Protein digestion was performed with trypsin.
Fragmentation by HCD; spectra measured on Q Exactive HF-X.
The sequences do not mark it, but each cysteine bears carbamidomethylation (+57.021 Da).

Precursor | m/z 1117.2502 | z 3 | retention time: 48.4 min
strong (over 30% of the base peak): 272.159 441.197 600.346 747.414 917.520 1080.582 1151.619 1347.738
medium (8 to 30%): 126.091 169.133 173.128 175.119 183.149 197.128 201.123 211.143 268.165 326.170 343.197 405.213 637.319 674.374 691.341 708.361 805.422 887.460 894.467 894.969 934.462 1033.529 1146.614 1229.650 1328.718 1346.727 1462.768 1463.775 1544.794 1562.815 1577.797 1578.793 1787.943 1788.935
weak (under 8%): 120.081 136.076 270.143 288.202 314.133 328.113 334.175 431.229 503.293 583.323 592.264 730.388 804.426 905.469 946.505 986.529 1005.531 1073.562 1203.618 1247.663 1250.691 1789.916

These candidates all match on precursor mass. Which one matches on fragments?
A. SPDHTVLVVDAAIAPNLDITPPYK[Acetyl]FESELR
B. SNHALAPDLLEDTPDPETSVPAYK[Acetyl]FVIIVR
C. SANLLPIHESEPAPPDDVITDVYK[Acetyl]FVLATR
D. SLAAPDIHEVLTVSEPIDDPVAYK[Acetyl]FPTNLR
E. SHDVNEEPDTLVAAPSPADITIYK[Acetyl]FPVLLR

The answer is D. b and y ions matched to peaks: 2 for A, 2 for B, 1 for C, 25 for D and 2 for E.

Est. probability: 99%
Annotated peaks: 175.119 (y1+) | 288.202 (y2+) | 503.293 (y4+) | 600.346 (y5+) | 747.414 (y6+) | 917.520 (y7+) | 1080.582 (y8+) | 1151.619 (y9+) | 1250.691 (y10+) | 1347.738 (y11+) | 674.374 (y11++) | 1462.768 (y12+) | 1577.797 (y13+) | 1787.943 (y15+) | 894.467 (y15++) | 201.123 (b2+) | 272.159 (b3+) | 343.197 (b4+) | 805.422 (b8+) | 934.462 (b9+) | 1033.529 (b10+) | 1146.614 (b11+) | 1247.663 (b12+) | 1346.727 (b13+) | 1562.815 (b15+) | 583.323 (y5-NH3+) | 730.388 (y6-NH3+) | 1229.650 (b12-H2O+) | 1328.718 (b13-H2O+) | 1544.794 (b15-H2O+) | 173.128 (a2+) | 1005.531 (a10+) | 169.133 (int PV-CO) | 183.149 (int PI-CO) | 197.128 (int PV) | 211.143 (int PI) | 268.165 (int PVA) | 314.133 (int SEP) | 326.170 (int PDI) | 328.113 (int DDP) | 334.175 (int YK[Acetyl]) | 405.213 (int AYK[Acetyl]) | 431.229 (int PVAY) | 441.197 (int PIDD) | 637.319 (int PIDDPV) | 691.341 (int PDIHEV) | 120.081 (immonium F) | 126.091 (immonium K(ac)-NH3) | 136.076 (immonium Y) | 894.969 (y15++ 13C) | 1463.775 (y12+ 13C) | 1578.793 (y13+ 13C) | 1788.935 (y15+ 13C)